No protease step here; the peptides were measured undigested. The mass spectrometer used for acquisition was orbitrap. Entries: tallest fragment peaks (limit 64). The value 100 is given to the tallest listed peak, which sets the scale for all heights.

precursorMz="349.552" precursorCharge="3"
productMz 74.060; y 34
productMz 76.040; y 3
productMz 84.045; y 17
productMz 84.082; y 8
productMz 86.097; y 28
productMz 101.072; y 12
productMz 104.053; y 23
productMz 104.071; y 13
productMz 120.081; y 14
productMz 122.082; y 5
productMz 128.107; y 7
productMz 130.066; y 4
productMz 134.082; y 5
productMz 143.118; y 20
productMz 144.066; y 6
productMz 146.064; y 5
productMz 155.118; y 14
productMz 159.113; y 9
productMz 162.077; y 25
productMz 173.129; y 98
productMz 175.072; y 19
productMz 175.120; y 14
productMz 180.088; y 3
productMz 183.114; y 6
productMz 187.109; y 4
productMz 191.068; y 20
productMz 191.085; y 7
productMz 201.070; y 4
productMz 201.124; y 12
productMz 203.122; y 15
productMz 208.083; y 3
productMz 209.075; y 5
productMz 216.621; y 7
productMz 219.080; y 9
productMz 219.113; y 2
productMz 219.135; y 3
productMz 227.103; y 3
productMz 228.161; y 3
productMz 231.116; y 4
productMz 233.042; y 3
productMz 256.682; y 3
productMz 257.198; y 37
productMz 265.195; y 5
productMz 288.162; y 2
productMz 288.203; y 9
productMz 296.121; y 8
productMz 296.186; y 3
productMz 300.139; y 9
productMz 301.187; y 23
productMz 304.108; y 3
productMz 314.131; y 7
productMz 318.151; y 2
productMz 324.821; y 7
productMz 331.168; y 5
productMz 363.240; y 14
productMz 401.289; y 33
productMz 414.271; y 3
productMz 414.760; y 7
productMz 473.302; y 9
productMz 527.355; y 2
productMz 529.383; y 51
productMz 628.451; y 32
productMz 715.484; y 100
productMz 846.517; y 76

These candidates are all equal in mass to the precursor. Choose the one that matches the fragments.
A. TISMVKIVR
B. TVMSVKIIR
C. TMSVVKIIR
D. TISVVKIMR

B fits best. In terms of matched b and y ions, the counts are 2 for A, 10 for B, 7 for C and 2 for D.

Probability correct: 99%
Ions assigned: y(6) (715.48), a(2) (173.13), y(7) (846.52), y(4) (529.38), a(1) (74.06), y(3) (401.29), y(5) (628.45), imm(L/I) (86.10), imm(M) (104.05), internal VM-CO (203.12), y(1) (175.12), b(2) (201.12), internal SV-CO (159.11), y(2) (288.20), y(8)²⁺ (473.30), internal VMS-H2O (300.14), internal MS (219.08), imm(K-NH3) (84.08), internal MS-CO (191.09), y(7)-H2O²⁺ (414.76), b(2)-H2O (183.11), y(4)²⁺ (265.20), internal MS-H2O (201.07), internal VM (231.12), internal SV (187.11), y(4)-NH3²⁺ (256.68), internal VMS (318.15)